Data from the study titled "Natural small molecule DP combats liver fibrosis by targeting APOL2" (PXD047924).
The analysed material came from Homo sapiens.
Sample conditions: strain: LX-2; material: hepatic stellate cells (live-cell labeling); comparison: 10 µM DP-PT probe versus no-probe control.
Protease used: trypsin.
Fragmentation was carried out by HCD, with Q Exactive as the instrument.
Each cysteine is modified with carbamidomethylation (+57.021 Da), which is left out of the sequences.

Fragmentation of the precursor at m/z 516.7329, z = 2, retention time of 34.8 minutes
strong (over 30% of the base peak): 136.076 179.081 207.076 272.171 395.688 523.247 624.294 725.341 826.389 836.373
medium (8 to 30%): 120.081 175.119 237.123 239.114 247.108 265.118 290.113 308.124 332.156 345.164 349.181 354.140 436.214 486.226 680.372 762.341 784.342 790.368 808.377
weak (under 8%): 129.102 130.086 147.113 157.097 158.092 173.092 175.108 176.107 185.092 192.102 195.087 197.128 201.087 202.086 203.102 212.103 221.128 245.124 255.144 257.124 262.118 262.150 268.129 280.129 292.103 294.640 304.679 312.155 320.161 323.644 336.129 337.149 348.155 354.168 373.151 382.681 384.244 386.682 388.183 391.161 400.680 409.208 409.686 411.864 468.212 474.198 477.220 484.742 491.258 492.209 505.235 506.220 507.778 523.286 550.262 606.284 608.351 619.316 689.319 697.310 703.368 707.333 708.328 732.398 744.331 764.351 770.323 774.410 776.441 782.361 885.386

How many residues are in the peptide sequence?
Length: 10 residues.

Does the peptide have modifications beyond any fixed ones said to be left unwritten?
No.

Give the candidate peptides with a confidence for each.
FTSSSSSSSR
Estimated probability: 99%
Close rivals: n/a

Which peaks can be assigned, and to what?
120.081 → Imm-F
158.092 → y1-NH3+
175.119 → y1+
221.128 → a2+
245.124 → y2-NH3+
262.150 → y2+
332.156 → y3-NH3+
349.181 → y3+
436.214 → y4+
492.209 → b5-H2O+
505.235 → y5-H2O+
506.220 → y5-NH3+
523.247 → y5+
697.310 → y7+
784.342 → y8+
885.386 → y9+

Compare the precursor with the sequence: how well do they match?
With a calculated m/z of 516.7333, the error comes to -0.7 ppm.

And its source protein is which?
Keratin, type I cytoskeletal 16 (KRT16, P08779), residues 444 to 453.

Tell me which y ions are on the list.
y1, y2, y3, y4, y5, y7, y8 and y9.

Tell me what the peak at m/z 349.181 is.
For m/z 349.181, the assignment is y3+: the last 3 residues (SSR), charge 1+.